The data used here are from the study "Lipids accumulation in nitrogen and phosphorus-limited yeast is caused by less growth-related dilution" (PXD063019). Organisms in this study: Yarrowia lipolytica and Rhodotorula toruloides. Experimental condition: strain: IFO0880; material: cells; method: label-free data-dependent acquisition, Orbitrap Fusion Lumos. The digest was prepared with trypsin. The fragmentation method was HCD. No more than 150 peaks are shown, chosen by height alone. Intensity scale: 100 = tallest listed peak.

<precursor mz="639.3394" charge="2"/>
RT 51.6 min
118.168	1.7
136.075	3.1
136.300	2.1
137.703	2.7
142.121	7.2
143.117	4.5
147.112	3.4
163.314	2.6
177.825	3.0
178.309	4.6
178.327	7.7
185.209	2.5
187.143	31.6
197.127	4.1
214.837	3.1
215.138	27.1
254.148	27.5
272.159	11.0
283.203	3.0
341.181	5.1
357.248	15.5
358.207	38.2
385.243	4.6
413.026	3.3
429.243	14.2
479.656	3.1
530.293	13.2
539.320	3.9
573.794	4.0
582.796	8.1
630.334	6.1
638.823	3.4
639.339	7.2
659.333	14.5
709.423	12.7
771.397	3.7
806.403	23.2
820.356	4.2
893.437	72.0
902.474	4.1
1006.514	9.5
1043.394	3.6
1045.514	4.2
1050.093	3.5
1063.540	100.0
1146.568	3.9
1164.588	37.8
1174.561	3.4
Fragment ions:
y1 +K 147.11
y3 +PN 358.21
y4 +A 429.24
y5 +T 530.29
y6 +E 659.33
y7 +F 806.40
y8 +S 893.44
y9 +L 1006.51
y10 +G 1063.54
y11 +T 1164.59
y11²⁺ 582.80
b2 +IT 215.14
b3 +G 272.16
b4 +L 385.24
y3-NH3 341.18
y10-H2O 1045.51
y11-H2O 1146.57
y11-H2O²⁺ 573.79
b2-H2O 197.13
b3-H2O 254.15
a2 187.14
a4 357.25
precursor-H2O²⁺ 630.33
precursor²⁺ 639.34
Possible identities: {"ITGLSFETAPNK": "99%"}
Modifications: none
Molecular formula: C57H92N14O19
Precursor error: -1.6 ppm
Bond coverage: 10 of 11
Measured neutral mass: 1276.664 Da
Order not shown by the fragments: P10-N11